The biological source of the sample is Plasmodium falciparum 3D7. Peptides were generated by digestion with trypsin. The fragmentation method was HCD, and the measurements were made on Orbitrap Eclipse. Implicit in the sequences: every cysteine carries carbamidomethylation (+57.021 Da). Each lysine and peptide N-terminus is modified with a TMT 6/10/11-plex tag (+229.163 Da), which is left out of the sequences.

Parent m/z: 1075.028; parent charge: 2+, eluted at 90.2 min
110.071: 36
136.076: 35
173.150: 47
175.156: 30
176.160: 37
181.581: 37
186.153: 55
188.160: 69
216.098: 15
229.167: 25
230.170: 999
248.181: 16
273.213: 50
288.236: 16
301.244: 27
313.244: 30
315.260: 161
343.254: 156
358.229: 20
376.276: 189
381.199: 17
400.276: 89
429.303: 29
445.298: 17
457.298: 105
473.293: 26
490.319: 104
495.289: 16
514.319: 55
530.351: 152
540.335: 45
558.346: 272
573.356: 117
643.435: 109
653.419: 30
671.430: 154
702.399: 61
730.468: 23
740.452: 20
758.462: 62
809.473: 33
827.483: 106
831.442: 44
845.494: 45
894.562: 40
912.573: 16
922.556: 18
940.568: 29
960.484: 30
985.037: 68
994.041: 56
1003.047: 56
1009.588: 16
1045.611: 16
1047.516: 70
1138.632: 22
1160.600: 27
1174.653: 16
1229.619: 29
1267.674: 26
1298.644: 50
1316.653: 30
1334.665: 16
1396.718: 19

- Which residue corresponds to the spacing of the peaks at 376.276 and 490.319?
  Observed difference: 114.043. Matching residue: asparagine (N). Residue mass: 114.043.

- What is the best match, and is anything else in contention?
    LGGTISSIS(ph)EEEM(ox)NK 85%
  LGGTISS(ph)ISEEEM(ox)NK 15%

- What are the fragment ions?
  [(216.098, "int(GGT)"), (230.170, "cleaved tag"), (315.260, "a1"), (343.254, "b1"), (376.276, "y1"), (400.276, "b2"), (429.303, "a3"), (457.298, "b3"), (473.293, "y2-17"), (490.319, "y2"), (530.351, "a4"), (540.335, "b4-18"), (558.346, "b4"), (573.356, "y3-64"), (643.435, "a5"), (653.419, "b5-18"), (671.430, "b5"), (702.399, "y4-64"), (730.468, "a6"), (740.452, "b6-18"), (758.462, "b6"), (827.483, "b7-18"), (831.442, "y5-64"), (845.494, "b7"), (940.568, "b8-18"), (960.484, "y6-64")]

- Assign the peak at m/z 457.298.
  That peak, m/z 457.298, is b3: the first 3 residues (LGG), charge 1+.

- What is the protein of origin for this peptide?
  Ubiquitin regulatory protein, putative (PF3D7_0808300, Q8IAS1), residues 132 to 146.

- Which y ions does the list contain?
  y1 and y2.

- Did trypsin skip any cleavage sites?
  Zero missed sites.